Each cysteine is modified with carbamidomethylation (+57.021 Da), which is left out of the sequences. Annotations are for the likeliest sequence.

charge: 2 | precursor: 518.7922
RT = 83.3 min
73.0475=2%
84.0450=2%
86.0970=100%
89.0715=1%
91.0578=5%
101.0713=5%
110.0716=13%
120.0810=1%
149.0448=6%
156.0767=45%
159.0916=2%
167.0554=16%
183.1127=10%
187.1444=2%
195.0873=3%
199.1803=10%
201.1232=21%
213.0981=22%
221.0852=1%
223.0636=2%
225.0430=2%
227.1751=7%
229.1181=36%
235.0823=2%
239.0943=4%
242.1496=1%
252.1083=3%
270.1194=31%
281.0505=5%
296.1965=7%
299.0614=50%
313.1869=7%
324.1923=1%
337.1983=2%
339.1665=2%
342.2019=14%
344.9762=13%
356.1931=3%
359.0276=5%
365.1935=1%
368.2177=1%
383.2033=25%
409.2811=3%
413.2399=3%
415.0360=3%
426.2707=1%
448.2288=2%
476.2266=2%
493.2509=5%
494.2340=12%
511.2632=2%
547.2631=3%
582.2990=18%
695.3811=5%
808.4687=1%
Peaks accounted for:
  156.0767 y1 +H
  213.0981 y2 +G
  270.1194 y3 +G
  383.2033 y4 +L
  511.2632 y5 +Q
  582.2990 y6 +A
  695.3811 y7 +L
  808.4687 y8 +L
  229.1181 b2 +LD
  342.2019 b3 +L
  195.0873 y2-H2O
  252.1083 y3-H2O
  365.1935 y4-H2O
  494.2340 y5-NH3
  324.1923 b3-H2O
  201.1232 a2
  199.1803 internal LL-CO
  227.1751 internal LL
  242.1496 internal QL
  313.1869 internal LAQ
  356.1931 internal QLGG
  413.2399 internal DLLA
  426.2707 internal LLAQ
  84.0450 Imm-Q-NH3
  86.0970 Imm-L/I
  101.0713 Imm-Q
  110.0716 Imm-H
Putative peptide: LDLLAQLGGH
Reliability: confident, 99%
Molecular formula: C46H77N13O14
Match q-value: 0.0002
Neutral mass: 1035.570 Da

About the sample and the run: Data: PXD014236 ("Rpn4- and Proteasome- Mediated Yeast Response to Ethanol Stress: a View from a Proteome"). This one is from Saccharomyces cerevisiae. Experimental condition: medium: YPD. Digest: trypsin. Instrument = Q Exactive HF.